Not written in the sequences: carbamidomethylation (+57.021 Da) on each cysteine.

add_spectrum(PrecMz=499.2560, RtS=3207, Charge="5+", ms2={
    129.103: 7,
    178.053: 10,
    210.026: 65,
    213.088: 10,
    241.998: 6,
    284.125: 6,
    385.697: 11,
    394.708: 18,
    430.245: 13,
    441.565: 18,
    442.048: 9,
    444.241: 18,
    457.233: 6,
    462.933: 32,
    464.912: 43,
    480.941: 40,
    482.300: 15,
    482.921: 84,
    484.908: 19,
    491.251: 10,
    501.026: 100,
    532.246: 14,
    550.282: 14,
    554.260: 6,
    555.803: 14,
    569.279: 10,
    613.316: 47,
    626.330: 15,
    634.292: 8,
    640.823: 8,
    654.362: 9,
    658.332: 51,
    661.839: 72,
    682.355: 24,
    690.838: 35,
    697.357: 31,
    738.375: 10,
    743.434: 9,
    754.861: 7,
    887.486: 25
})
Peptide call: KHSPPSGPVPDAPDAERVEEHLK, probability 0.90
Mods: none
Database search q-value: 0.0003
Taxon: Chlamydomonas reinhardtii
Order taken from the database: K1-P8, A15-K23
Marked peaks: y1-H2O at 129.103, int. PDA at 284.125, b8-H2O 2+ at 385.697, b8 2+ at 394.708, y11 3+ at 441.565, b9 2+ at 444.241, b11 2+ at 550.282, y9 2+ at 555.803, y10 2+ at 613.316, y11 2+ at 661.839, y12 2+ at 697.357, y13 2+ at 754.861, b9 at 887.486

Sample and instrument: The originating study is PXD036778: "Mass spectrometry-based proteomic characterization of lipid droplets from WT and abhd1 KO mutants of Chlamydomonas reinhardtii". The biological material was derived from Chlamydomonas reinhardtii. Sample conditions: material: isolated lipid droplets; treatment: nitrogen starvation; genotype: abhd1-2 knockout. The sample was digested using trypsin. Spectrometer: Q Exactive HF.